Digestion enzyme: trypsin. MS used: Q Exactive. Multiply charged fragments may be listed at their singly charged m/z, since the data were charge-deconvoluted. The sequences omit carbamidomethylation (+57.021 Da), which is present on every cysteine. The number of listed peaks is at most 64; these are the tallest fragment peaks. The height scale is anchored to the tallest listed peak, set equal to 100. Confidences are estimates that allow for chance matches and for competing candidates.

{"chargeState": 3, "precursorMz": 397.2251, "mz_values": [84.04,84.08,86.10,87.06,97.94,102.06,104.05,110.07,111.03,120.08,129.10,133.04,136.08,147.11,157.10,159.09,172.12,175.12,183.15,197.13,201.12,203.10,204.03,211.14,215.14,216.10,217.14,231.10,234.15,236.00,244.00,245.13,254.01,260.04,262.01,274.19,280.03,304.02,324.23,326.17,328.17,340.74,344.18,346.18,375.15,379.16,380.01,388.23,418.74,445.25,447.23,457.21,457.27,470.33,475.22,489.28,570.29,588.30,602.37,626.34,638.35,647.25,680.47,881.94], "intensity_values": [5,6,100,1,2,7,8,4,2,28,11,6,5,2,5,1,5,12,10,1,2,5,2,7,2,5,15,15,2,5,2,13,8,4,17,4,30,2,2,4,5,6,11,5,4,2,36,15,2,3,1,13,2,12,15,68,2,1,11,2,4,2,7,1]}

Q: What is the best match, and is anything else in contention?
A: MITEIITNVR (very high, 99%)

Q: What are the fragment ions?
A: {"86.10": "immonium L/I", "489.28": "y4", "231.10": "internal TE", "475.22": "b4", "388.23": "y3", "217.14": "a2", "457.21": "b4-18", "245.13": "b2", "175.12": "y1", "602.37": "y5", "344.18": "internal ITE", "104.05": "immonium M", "102.06": "immonium E", "216.10": "internal TN", "203.10": "internal TE-28", "328.17": "b3-18", "84.04": "immonium E-18", "346.18": "b3", "274.19": "y2", "326.17": "internal ITE-18", "215.14": "internal IT", "457.27": "internal ITEI", "570.29": "b5-18", "87.06": "immonium N", "197.13": "internal IT-18", "447.23": "a4"}

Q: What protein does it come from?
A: Vitellogenin (NEMVEDRAFT_v1g205229, A7S177), residues 404 to 413.

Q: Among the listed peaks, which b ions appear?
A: b2, b3 and b4.

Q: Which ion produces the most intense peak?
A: The ion immonium L/I accounts for m/z 86.10: the immonium ion of leucine or isoleucine.

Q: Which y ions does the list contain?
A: y1, y2, y3, y4 and y5.